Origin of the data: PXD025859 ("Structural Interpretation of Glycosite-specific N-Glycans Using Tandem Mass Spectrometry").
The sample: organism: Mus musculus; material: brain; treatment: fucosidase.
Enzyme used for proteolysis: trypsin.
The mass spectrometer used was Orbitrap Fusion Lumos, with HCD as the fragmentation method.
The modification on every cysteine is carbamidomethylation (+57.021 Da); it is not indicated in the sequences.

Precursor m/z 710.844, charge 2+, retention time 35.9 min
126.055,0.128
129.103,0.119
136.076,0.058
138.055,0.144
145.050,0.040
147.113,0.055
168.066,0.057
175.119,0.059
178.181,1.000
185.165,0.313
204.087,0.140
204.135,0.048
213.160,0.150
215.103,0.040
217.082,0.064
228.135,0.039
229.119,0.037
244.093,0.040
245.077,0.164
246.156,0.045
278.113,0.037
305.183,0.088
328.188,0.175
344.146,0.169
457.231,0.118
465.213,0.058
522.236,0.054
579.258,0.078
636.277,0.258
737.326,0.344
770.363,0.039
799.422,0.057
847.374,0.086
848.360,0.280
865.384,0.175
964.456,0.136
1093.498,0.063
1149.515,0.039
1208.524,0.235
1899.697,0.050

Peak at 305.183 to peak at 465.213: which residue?
The residue mass of cysteine (C) with carbamidomethylation is 160.031, which matches the gap of 160.030.

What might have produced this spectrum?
{"LVDEVQTGGGCTGK": "secure"}

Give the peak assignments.
y8 at 737.326, a2 at 185.165, y9-NH3 at 848.360, y7 at 636.277, y12 at 1208.524, y9 at 865.384, b3 at 328.188, VDE internal at 344.146, DE internal at 245.077, b2 at 213.160, y10 at 964.456, y1-H2O at 129.103, b4 at 457.231, y3 at 305.183, y9-H2O at 847.374, y6 at 579.258, DE-CO internal at 217.082, y11 at 1093.498, y4 at 465.213, y1 at 147.113, y5 at 522.236, y2 at 204.135, VD internal at 215.103, VQ internal at 228.135, EV internal at 229.119